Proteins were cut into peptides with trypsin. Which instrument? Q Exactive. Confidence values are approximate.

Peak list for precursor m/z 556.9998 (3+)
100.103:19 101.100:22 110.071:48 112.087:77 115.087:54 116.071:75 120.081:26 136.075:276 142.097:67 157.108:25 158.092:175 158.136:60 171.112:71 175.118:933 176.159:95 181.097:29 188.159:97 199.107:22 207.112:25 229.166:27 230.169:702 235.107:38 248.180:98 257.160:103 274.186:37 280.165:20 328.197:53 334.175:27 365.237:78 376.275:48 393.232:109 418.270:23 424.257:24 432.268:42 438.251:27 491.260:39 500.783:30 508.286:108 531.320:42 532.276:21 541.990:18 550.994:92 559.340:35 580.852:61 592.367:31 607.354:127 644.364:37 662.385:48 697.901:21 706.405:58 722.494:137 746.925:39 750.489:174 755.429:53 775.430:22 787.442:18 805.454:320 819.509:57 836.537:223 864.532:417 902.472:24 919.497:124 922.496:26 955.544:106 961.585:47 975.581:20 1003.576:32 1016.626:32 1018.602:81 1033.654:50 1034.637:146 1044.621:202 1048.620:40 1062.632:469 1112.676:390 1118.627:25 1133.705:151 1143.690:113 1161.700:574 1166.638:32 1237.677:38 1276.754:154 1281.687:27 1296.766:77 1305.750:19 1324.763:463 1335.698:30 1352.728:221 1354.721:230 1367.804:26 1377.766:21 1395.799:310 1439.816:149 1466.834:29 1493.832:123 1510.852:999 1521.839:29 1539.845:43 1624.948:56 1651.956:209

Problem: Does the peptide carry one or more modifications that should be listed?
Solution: Yes, the following: a TMT 6/10/11-plex tag on the N-terminus and a TMT 6/10/11-plex tag on K2.

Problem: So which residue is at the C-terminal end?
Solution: Residue: arginine (R).

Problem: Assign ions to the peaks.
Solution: 175.118: y1 +R, 274.186: y2 +V, 508.286: y4 +YA, 607.354: y5 +V, 805.454: y7 +PT, 919.497: y8 +N, 1276.754: y9 +K[TMT6plex], 393.232: b1 +[TMT6plex]-Y, 750.489: b2 +K[TMT6plex], 864.532: b3 +N, 961.585: b4 +P, 1062.632: b5 +T, 1161.700: b6 +V, 1324.763: b7 +Y, 1395.799: b8 +A, 157.108: y1-18, 158.092: y1-17, 257.160: y2-17, 328.197: y3-17, 491.260: y4-17, 787.442: y7-18, 902.472: y8-17, 424.257: b3-17^2+, 1044.621: b5-18, 1143.690: b6-18, 365.237: a1, 722.494: a2, 836.537: a3, 1034.637: a5, 1133.705: a6, 1296.766: a7, 1367.804: a8, 550.994: parent-18^3+, 171.112: int AV, 181.097: int PT-18, 199.107: int PT, 207.112: int YA-28, 235.107: int YA, 334.175: int VYA, 532.276: int PTVYA, 112.087: imm R-17, 136.075: imm Y, 230.169: cleaved tag

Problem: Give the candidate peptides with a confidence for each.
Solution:
1. [TMT6plex]-YK[TMT6plex]NPTVYAVR | 0.99

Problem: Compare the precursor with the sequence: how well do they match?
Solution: The calculated m/z is 556.9994, so the error is +0.7 ppm.

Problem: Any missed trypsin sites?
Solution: 1 missed: after K2.